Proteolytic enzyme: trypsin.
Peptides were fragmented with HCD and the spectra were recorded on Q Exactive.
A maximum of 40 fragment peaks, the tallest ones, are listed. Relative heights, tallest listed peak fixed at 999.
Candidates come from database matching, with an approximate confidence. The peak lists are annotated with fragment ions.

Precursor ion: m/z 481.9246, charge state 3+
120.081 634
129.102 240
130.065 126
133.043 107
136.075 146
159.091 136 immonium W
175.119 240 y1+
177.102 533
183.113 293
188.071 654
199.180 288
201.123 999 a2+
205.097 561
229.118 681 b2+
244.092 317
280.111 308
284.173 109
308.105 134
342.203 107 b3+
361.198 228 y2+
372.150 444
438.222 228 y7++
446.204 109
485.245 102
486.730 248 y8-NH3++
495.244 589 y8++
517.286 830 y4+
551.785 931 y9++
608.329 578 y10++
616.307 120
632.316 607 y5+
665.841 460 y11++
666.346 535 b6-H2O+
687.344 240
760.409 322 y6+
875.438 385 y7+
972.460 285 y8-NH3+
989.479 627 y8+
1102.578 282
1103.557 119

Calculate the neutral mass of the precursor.
In daltons, 1442.752, from (m/z − 1.00728) × 3.

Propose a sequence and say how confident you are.
LDILNDKDGVWR
Estimated confidence: high, 99%

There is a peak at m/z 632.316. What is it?
The identity of the m/z 632.316 peak is y5+: the last 5 residues (DGVWR), charge 1+.